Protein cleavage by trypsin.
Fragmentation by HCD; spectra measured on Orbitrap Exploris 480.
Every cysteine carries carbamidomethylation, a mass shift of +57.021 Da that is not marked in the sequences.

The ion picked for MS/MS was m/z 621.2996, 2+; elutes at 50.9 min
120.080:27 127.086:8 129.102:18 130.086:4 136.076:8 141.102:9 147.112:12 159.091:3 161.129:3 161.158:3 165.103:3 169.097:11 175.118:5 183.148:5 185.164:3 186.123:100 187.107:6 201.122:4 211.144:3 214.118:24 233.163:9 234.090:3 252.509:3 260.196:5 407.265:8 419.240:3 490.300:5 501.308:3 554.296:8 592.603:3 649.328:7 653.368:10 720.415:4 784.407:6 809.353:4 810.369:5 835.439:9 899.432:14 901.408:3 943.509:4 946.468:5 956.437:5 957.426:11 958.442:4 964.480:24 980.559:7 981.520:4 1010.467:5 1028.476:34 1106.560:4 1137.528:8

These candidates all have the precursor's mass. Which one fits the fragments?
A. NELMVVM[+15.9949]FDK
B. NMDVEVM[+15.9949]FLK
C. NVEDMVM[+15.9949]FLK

Answer: C

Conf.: almost certain
Explained peaks: a(2) (186.12), y(8) (1028.48), Imm-F (120.08), y(8)-CH4SO (964.48), b(2) (214.12), y(1)-H2O (129.10), y(7) (899.43), y(1) (147.11), y(5) (653.37), y(7)-CH4SO (835.44), y(4) (554.30), y(3) (407.27), y(6) (784.41), y(4)-CH4SO (490.30), y(2) (260.20), y(8)-H2O (1010.47), y(1)-NH3 (130.09)